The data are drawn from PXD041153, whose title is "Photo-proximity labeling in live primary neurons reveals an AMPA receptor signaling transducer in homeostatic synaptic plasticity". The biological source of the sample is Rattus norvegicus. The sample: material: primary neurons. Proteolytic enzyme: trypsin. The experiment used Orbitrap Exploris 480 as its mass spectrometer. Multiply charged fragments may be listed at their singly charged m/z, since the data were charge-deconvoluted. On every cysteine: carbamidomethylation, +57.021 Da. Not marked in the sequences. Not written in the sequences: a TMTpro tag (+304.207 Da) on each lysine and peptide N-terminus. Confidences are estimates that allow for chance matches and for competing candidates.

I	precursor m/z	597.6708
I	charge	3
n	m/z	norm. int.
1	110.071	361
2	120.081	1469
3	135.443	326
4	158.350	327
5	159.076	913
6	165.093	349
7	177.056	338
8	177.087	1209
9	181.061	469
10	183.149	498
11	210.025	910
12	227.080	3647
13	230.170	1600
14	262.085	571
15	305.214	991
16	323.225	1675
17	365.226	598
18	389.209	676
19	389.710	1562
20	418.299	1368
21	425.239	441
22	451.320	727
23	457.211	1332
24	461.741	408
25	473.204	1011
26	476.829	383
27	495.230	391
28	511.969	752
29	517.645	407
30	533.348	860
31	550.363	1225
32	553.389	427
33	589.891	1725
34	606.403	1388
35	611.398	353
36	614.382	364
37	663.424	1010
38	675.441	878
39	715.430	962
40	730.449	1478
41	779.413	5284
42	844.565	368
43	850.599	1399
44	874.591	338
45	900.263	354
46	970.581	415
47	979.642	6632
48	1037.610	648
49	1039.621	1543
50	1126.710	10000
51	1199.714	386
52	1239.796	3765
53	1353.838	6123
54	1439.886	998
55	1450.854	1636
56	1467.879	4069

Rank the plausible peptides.
LKEFLNNM[Oxidation]SA - secure

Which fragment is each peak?
120.081 = imm(F); 159.076 = y2-H2O; 177.087 = y2; 262.085 = internal-NM[Oxidation]; 305.214 = cleaved tag; 418.299 = b1; 611.398 = b5-H2O^2; 850.599 = b2; 979.642 = b3; 1126.710 = b4; 1239.796 = b5; 1353.838 = b6; 1439.886 = a7; 1450.854 = b7-NH3; 1467.879 = b7

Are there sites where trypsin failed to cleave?
No cut occurred after K2, so the count is 1.

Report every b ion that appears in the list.
b1, b2, b3, b4, b5, b6 and b7.

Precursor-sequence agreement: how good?
The expected m/z is 597.6704, making the error +0.7 ppm.

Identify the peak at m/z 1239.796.
The ion observed at m/z 1239.796 is b5. It represents the first 5 residues (LKEFL), charge 1+.